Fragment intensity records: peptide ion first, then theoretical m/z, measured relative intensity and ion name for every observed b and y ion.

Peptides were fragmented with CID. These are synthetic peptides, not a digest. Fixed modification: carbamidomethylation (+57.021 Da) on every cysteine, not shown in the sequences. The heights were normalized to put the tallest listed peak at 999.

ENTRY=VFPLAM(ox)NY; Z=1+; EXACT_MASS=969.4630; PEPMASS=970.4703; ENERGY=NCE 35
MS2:
	443.16|30 = y3
	514.20|30 = y4
	528.32|30 = b5
	675.35|80 = b6
	724.33|999 = y6
	789.40|110 = b7
	871.40|10 = y7

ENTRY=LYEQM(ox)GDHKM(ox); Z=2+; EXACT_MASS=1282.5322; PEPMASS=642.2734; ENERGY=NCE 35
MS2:
	277.15|416 = b2
	294.15|333 = y2
	406.20|166 = b3
	431.21|999 = y3
	439.68|166 = y7++
	495.70|250 = b8++
	504.20|666 = y8++
	534.26|83 = b4
	546.23|250 = y4
	559.75|833 = b9++
	585.73|749 = y9++
	603.26|583 = y5
	681.29|166 = b5
	750.29|250 = y6
	853.34|500 = b7
	878.35|166 = y7
	990.40|583 = b8
	1007.39|500 = y8
	1118.49|416 = b9

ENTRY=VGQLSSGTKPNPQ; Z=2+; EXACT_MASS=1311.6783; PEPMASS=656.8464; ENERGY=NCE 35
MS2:
	244.13|620 = y2
	285.16|276 = b3
	358.17|17 = y3
	371.20|34 = y7++
	398.24|379 = b4
	429.74|52 = b9++
	455.22|620 = y4
	458.23|52 = y9++
	478.26|34 = b10++
	485.27|224 = b5
	535.29|52 = b11++
	572.30|241 = b6
	578.80|276 = y11++
	583.32|740 = y5
	607.31|465 = y12++
	629.33|396 = b7
	684.37|310 = y6
	730.37|241 = b8
	741.39|810 = y7
	828.42|758 = y8
	858.47|706 = b9
	915.45|999 = y9
	955.52|34 = b10
	1028.54|276 = y10
	1069.56|758 = b11

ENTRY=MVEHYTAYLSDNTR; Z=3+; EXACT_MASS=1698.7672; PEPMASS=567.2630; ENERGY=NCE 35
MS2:
	231.12|20 = b2
	249.11|20 = b4++
	276.17|20 = y2
	296.64|40 = y5++
	353.18|120 = y6++
	381.17|20 = b6++
	390.21|60 = y3
	416.69|30 = b7++
	434.71|80 = y7++
	470.23|30 = y8++
	497.22|20 = b4
	498.22|290 = b8++
	505.24|579 = y4
	554.76|709 = b9++
	592.27|999 = y5
	598.28|729 = b10++
	602.29|20 = y10++
	655.79|100 = b11++
	660.28|10 = b5
	670.82|20 = y11++
	705.35|170 = y6
	712.81|40 = b12++
	735.34|90 = y12++
	761.33|20 = b6
	763.34|40 = b13++
	784.87|30 = y13++
	832.37|150 = b7
	868.42|30 = y7
	995.43|230 = b8
	1108.51|40 = b9

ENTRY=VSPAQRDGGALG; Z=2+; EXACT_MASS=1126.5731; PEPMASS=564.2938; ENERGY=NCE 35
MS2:
	187.11|10 = b2
	189.12|10 = y2
	470.24|60 = b10++
	471.24|999 = y10++
	483.26|10 = b5
	489.23|20 = y6
	514.76|60 = y11++
	526.78|220 = b11++
	639.36|20 = b6
	645.33|10 = y7
	754.38|20 = b7
	773.39|20 = y8
	939.46|30 = b10
	941.48|60 = y10

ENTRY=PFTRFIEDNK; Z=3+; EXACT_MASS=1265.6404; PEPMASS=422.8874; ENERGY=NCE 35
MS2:
	147.11|20 = y1
	245.13|70 = b2
	261.16|400 = y2
	325.18|10 = b5++
	381.72|40 = b6++
	446.24|20 = b7++
	502.28|10 = b4
	503.75|999 = b8++
	505.23|30 = y4
	511.77|330 = y8++
	560.77|30 = b9++
	585.30|380 = y9++
	649.35|10 = b5
	762.43|90 = b6

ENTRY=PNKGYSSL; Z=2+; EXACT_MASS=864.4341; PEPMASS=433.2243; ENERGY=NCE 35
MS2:
	132.10|190 = y1
	199.11|20 = b4++
	212.10|400 = b2
	219.13|569 = y2
	280.64|20 = b5++
	306.17|250 = y3
	324.16|70 = b6++
	327.68|20 = y6++
	340.20|360 = b3
	367.68|500 = b7++
	384.70|20 = y7++
	397.22|170 = b4
	469.23|50 = y4
	526.25|110 = y5
	560.28|539 = b5
	647.31|569 = b6
	654.35|669 = y6
	734.35|500 = b7
	768.39|999 = y7

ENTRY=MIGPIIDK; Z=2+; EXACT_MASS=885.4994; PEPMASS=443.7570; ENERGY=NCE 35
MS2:
	245.13|240 = b2
	302.15|20 = b3
	585.36|40 = y5
	642.38|999 = y6
	755.47|110 = y7

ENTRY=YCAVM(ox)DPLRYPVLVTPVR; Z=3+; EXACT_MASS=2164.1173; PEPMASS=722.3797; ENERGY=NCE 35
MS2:
	324.10|80 = b2
	371.24|20 = y3
	395.14|50 = b3
	440.78|60 = y8++
	472.29|80 = y4
	494.21|30 = b4
	522.32|20 = y9++
	561.76|80 = b9++
	571.36|120 = y5
	600.37|30 = y10++
	641.24|30 = b5
	643.29|100 = b10++
	656.91|20 = y11++
	684.44|140 = y6
	691.82|100 = b11++
	705.43|250 = y12++
	741.35|90 = b12++
	756.27|60 = b6
	762.95|100 = y13++
	783.51|60 = y7
	797.89|140 = b13++
	836.47|230 = y14++
	847.43|70 = b14++
	880.56|140 = y8
	886.00|230 = y15++
	897.95|20 = b15++
	921.52|999 = y16++
	966.41|10 = b8
	996.01|10 = b17++
	1001.53|60 = y17++
	1043.62|40 = y9
	1122.51|10 = b9
	1285.57|30 = b10

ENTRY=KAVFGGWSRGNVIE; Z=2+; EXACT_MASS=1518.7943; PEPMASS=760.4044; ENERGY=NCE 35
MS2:
	261.14|20 = y2
	299.21|30 = b3
	446.28|60 = b4
	503.30|40 = b5
	523.78|10 = b10++
	560.32|20 = b6
	580.80|100 = b11++
	630.34|400 = b12++
	687.38|999 = y6
	696.36|50 = y13++
	746.40|40 = b7
	774.41|80 = y7
	833.43|20 = b8
	960.49|60 = y8
	989.53|40 = b9
	1017.51|120 = y9
	1046.55|10 = b10
	1074.53|330 = y10
	1160.60|20 = b11
	1221.60|250 = y11
	1259.66|40 = b12
	1320.67|100 = y12
	1391.71|110 = y13

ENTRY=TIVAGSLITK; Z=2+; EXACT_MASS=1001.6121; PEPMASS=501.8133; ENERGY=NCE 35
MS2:
	215.14|350 = b2
	248.16|20 = y2
	314.21|150 = b3
	361.24|10 = y3
	385.24|120 = b4
	394.75|120 = y8++
	442.27|10 = b5
	474.33|30 = y4
	561.36|30 = y5
	618.38|280 = y6
	689.42|310 = y7
	755.47|20 = b8
	788.49|999 = y8
	856.51|20 = b9

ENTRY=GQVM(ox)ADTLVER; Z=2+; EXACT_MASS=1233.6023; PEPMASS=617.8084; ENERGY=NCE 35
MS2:
	186.09|50 = b2
	285.16|80 = b3
	304.16|120 = y2
	403.23|160 = y3
	432.19|90 = b4
	475.73|20 = y8++
	503.23|70 = b5
	516.31|130 = y4
	525.27|999 = y9++
	589.30|80 = y10++
	719.30|30 = b7
	732.39|200 = y6
	803.43|330 = y7
	832.39|100 = b8
	931.46|110 = b9
	950.46|420 = y8
	1049.53|210 = y9
	1060.50|40 = b10

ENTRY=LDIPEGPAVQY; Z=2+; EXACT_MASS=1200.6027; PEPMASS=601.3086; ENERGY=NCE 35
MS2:
	182.08|80 = y1
	229.12|40 = b2
	310.14|130 = y2
	342.20|310 = b3
	409.21|30 = y3
	439.26|20 = b4
	568.30|200 = b5
	577.30|110 = y5
	625.32|70 = b6
	634.32|230 = y6
	763.36|40 = y7
	793.41|40 = b8
	860.41|999 = y8
	892.48|340 = b9
	1020.54|270 = b10

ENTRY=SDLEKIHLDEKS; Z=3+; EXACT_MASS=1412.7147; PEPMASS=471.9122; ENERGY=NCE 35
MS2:
	203.07|110 = b2
	234.14|20 = y2
	287.15|10 = b5++
	296.15|20 = y5++
	316.15|40 = b3
	343.69|20 = b6++
	363.19|140 = y3
	364.68|60 = y6++
	412.22|180 = b7++
	421.22|60 = y7++
	445.19|90 = b4
	478.21|60 = y4
	485.27|150 = y8++
	526.27|529 = b9++
	549.79|260 = y9++
	573.29|60 = b5
	590.80|440 = b10++
	591.30|420 = y5
	606.34|999 = y10++
	654.84|150 = b11++
	663.85|220 = y11++
	686.37|40 = b6
	728.36|50 = y6
	823.43|40 = b7
	841.44|30 = y7
	936.51|10 = b8
	1180.58|10 = b10